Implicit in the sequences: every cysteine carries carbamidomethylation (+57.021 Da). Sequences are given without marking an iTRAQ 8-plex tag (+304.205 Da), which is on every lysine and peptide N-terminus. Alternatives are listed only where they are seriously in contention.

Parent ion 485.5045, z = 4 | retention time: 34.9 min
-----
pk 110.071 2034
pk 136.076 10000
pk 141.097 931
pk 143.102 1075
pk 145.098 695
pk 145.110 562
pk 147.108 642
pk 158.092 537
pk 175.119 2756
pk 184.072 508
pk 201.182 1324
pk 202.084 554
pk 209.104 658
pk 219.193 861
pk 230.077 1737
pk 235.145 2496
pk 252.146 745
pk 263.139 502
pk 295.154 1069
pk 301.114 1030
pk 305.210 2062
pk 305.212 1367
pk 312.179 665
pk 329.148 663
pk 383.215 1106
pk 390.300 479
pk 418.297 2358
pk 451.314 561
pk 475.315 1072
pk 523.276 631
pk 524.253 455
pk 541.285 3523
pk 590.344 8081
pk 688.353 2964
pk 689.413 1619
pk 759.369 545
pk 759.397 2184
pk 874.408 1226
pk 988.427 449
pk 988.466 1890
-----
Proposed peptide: LGDVYVNDAFGTAHR
Chance of being right: 0.99
Modified residues: only the fixed ones; Chemical formula: C79[13C]7H131N24[15N]O26; Calculated mass: 1937.9902 Da; Mass error: -0.7 ppm; Share of listed intensity explained: 83%; Cleavages seen: 12 of 14; Observed mass: 1937.989 Da; Residues the ladder does not order: Y5-V6, G11-T12
Assignments:
y1: 175.119
y2: 312.179
y3: 383.215
y5: 541.285
y6: 688.353
y7: 759.397
y8: 874.408
y9: 988.466
b1: 418.297
b2: 475.315
b3: 590.344
b4: 689.413
y1-NH3: 158.092
y2-NH3: 295.154
y5-H2O: 523.276
y5-NH3: 524.253
a1: 390.300
int ND-CO: 202.084
int AH: 209.104
int ND: 230.077
int VY-CO: 235.145
int VY: 263.139
int NDA: 301.114
int VND: 329.148
Imm-H: 110.071
Imm-Y: 136.076
tag ion: 305.212

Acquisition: The sample was sourced from Mus musculus. Sample details: material: cultured fibroblast cells; time: 24 h treatment; medium: DMEM with 10% fetal bovine serum; mixed in run: normal NIH-3T3 and Ras-transformed NIH-3T3 cells treated with vehicle (DMSO), geldanamycin, PU-H71 or pochoxime A. Peptides were generated by digestion with trypsin. For these measurements the instrument was TripleTOF 5600.